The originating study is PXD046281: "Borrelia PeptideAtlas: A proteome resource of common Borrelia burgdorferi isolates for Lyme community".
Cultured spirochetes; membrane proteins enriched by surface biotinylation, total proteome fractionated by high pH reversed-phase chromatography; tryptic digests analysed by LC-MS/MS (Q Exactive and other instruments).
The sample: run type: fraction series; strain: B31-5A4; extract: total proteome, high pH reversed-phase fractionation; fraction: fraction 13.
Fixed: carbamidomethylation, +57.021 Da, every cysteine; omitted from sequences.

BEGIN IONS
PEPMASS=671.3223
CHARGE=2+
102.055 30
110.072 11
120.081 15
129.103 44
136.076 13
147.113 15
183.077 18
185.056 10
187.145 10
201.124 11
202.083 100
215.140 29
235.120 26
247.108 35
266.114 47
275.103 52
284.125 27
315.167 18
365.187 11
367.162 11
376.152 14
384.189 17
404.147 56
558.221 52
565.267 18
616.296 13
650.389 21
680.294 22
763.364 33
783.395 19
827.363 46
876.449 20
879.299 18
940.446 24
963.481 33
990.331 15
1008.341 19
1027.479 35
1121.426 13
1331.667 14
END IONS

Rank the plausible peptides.
SNLSLFDAEM(ox)AK
Confidence: high

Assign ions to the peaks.
E immonium = 102.06, F immonium = 120.08, y1-H2O = 129.10, y1 = 147.11, b2-NH3 = 185.06, y2-NH3 = 201.12, b2 = 202.08, b3 = 315.17, y3 = 365.19, b4-H2O = 384.19, y5 = 565.27, y6-CH4SO = 616.30, y6 = 680.29, y7-CH4SO = 763.36, y7 = 827.36, y8-CH4SO = 876.45, y8 = 940.45, y9-CH4SO = 963.48, y9 = 1027.48